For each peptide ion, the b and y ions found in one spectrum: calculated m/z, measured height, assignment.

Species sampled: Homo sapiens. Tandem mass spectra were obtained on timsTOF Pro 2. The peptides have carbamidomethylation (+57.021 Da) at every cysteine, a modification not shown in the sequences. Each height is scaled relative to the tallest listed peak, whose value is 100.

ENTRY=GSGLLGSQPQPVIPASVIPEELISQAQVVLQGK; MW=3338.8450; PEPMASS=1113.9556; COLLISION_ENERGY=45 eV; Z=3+
428.250 / 56.9 b5
445.277 / 80.8 y4
544.345 / 41.7 y5
643.414 / 68.2 y6
700.362 / 41.7 b8
819.957 / 62.3 y15++
925.474 / 33.8 b10
970.568 / 37.7 y9
1053.594 / 100.0 y20++
1057.600 / 20.5 y10
1234.679 / 60.3 b13

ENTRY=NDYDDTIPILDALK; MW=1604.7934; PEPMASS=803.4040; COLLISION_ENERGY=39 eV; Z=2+
331.234 / 65.5 y3
393.140 / 42.2 b3
446.261 / 32.5 y4
508.167 / 53.9 b4
559.345 / 58.7 y5
623.194 / 56.8 b5
672.429 / 52.4 y6
724.242 / 63.1 b6
769.482 / 100.0 y7
837.326 / 29.1 b7
882.566 / 45.6 y8
983.614 / 57.8 y9
1098.641 / 40.8 y10
1213.667 / 48.5 y11
1376.731 / 18.9 y12

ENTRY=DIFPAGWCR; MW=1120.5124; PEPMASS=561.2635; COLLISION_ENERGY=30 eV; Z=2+
335.150 / 27.9 y2
376.187 / 20.6 b3
578.250 / 49.0 y4
601.298 / 15.7 b6
649.287 / 100.0 y5
746.340 / 73.1 y6
893.409 / 18.9 y7

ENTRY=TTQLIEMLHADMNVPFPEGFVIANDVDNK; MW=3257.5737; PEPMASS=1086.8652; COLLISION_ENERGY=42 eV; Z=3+
376.183 / 68.5 y3
444.245 / 47.2 b4
475.251 / 31.0 y4
692.834 / 48.7 b12++
709.352 / 100.0 y13++
749.855 / 56.3 b13++
775.358 / 56.8 y7
799.389 / 66.0 b14++
817.412 / 26.4 b7
831.412 / 98.5 y15++
888.442 / 25.4 y8
930.496 / 12.7 b8
987.511 / 43.1 y9
1134.579 / 25.9 y10
1186.077 / 67.5 b21++
1498.703 / 39.6 b13
1597.771 / 30.5 b14

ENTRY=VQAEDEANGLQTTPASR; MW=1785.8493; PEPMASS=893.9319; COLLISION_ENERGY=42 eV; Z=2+
228.134 / 96.1 b2
299.171 / 31.7 b3
428.214 / 66.4 b4
430.241 / 100.0 y4
531.289 / 62.9 y5
543.241 / 72.7 b5
632.336 / 98.0 y6
672.284 / 85.4 b6
743.321 / 41.0 b7
760.395 / 38.0 y7
857.364 / 33.7 b8
873.479 / 4.4 y8
914.385 / 57.6 b9
930.500 / 65.9 y9
1027.469 / 34.6 b10
1044.543 / 74.2 y10
1115.580 / 34.2 y11
1244.623 / 9.8 y12
1256.575 / 36.1 b12
1359.650 / 34.2 y13
1488.693 / 24.9 y14
1559.730 / 22.9 y15

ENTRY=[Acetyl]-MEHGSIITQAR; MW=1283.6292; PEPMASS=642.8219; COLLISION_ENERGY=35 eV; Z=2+
303.101 / 85.4 b2
440.160 / 22.9 b3
584.213 / 51.1 b5
588.346 / 27.3 y5
701.430 / 37.5 y6
788.462 / 100.0 y7
845.484 / 45.4 y8

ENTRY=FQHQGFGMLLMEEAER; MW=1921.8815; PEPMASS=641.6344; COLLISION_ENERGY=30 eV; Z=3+
375.199 / 66.5 y3
413.193 / 41.6 b3
439.208 / 34.6 y7++
467.205 / 44.3 b8++
504.241 / 57.9 y4
523.747 / 68.1 b9++
541.252 / 53.0 b4
633.284 / 100.0 y5
663.315 / 51.9 y11++
745.342 / 53.0 b6
764.324 / 68.7 y6
802.363 / 92.4 b7
877.408 / 89.7 y7
933.404 / 47.6 b8
990.492 / 49.2 y8
1046.488 / 78.9 b9
1159.572 / 65.4 b10

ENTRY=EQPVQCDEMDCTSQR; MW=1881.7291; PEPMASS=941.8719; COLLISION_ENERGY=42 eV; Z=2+
390.210 / 65.3 y3
491.257 / 56.7 y4
651.288 / 86.0 y5
766.315 / 100.0 y6
1026.398 / 26.7 y8
1301.455 / 32.0 y10
1429.514 / 40.0 y11
1528.583 / 43.3 y12

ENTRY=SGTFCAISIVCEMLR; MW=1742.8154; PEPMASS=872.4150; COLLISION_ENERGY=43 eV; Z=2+
548.286 / 74.9 y4
624.245 / 100.0 b6
708.317 / 47.2 y5
807.385 / 38.6 y6
920.469 / 46.0 y7
1007.501 / 37.4 y8
1036.513 / 52.8 b10
1120.585 / 54.6 y9
1191.622 / 96.3 y10
1196.544 / 41.7 b11
1498.721 / 49.1 y12

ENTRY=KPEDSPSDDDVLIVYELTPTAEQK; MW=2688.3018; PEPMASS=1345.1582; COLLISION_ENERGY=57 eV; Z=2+
470.225 / 56.1 b4
673.352 / 78.4 y6
774.399 / 58.3 y7
856.368 / 100.0 b8
1179.589 / 33.8 y10

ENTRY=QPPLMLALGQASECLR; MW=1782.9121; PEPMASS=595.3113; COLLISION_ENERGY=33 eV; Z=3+
567.296 / 58.4 b5
577.276 / 86.3 y4
664.308 / 59.6 y5
680.380 / 45.4 b6
735.345 / 45.9 y6
751.417 / 49.7 b7
863.404 / 100.0 y7
920.425 / 56.8 y8
921.523 / 44.8 b9
1033.510 / 41.0 y9
1049.581 / 54.6 b10
1104.547 / 15.8 y10
1348.671 / 26.2 y12

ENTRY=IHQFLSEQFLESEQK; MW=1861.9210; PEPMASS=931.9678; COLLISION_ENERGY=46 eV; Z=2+
251.150 / 88.5 b2
379.209 / 75.0 b3
491.246 / 97.9 y4
620.289 / 100.0 y5
639.361 / 47.9 b5
733.373 / 66.7 y6
880.441 / 90.6 y7
1224.574 / 70.8 y10

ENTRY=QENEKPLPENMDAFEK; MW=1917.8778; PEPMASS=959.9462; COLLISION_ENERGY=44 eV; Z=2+
372.151 / 67.1 b3
494.261 / 40.9 y4
501.194 / 57.7 b4
609.288 / 67.9 y5
629.289 / 100.0 b5
839.426 / 58.4 b7
854.371 / 81.0 y7
1065.521 / 46.0 b9
1080.467 / 43.1 y9
1179.564 / 71.5 b10
1290.604 / 42.3 y11